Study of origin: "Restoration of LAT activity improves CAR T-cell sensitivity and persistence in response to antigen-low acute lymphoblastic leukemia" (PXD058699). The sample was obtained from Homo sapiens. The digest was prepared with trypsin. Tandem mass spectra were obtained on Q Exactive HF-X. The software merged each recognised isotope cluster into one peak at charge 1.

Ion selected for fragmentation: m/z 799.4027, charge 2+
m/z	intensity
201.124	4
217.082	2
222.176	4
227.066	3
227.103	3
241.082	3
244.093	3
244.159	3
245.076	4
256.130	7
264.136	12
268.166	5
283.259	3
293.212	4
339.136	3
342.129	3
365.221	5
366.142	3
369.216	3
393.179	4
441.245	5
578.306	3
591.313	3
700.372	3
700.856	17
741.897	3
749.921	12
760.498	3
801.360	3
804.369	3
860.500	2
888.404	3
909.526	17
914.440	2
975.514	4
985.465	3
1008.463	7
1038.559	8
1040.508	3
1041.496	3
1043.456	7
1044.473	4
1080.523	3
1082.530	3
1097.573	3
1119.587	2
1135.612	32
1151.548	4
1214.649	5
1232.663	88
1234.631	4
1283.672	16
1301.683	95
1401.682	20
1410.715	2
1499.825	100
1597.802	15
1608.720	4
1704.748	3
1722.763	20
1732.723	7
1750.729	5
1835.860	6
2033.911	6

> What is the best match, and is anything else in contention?
1) VVS[Phospho]PPEPEK[Label:2H(4)]EEAAK[Label:2H(4)] (99%)

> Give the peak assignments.
y2 at 222.18, y3 at 293.21, y9 at 1038.56, y10 at 1135.61, y11 at 1232.66, b3 at 366.14, y11-H2O at 1214.65, y12-H3PO4 at 1301.68, b3-H3PO4 at 268.17, b4-H3PO4 at 365.22, b6-H3PO4 at 591.31, p at 1597.80, PE internal at 227.10

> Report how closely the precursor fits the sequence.
Since the calculated m/z is 799.4017, the error works out to +1.3 ppm.